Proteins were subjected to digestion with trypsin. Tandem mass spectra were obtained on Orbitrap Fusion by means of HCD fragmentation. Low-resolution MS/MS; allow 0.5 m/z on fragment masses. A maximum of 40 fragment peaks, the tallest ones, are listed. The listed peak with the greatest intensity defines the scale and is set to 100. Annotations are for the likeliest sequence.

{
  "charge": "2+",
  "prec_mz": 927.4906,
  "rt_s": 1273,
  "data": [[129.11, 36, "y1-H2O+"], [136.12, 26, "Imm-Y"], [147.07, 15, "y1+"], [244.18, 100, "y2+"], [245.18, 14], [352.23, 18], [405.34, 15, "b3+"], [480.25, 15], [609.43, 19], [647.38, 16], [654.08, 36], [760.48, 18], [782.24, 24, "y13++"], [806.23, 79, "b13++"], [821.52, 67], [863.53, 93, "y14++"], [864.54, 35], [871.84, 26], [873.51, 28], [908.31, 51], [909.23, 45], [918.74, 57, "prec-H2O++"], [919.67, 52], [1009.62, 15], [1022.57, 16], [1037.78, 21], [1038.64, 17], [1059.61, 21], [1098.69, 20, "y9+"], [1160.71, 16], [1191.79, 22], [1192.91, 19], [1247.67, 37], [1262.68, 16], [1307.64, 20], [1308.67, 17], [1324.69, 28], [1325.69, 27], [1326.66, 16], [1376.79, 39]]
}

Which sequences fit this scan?
KYISTYINVQERDPK (prob. 99%)

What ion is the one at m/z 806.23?
The peak at m/z 806.23 is assigned to b13++, which represents the first 13 residues (KYISTYINVQERD), charge 2+.

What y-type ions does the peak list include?
y1, y2, y9, y13 and y14.

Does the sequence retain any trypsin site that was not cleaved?
It contains 2, located after K1 and R12.

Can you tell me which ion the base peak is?
The ion y2+ gives the peak at m/z 244.18; it corresponds to the last 2 residues (PK), charge 1+.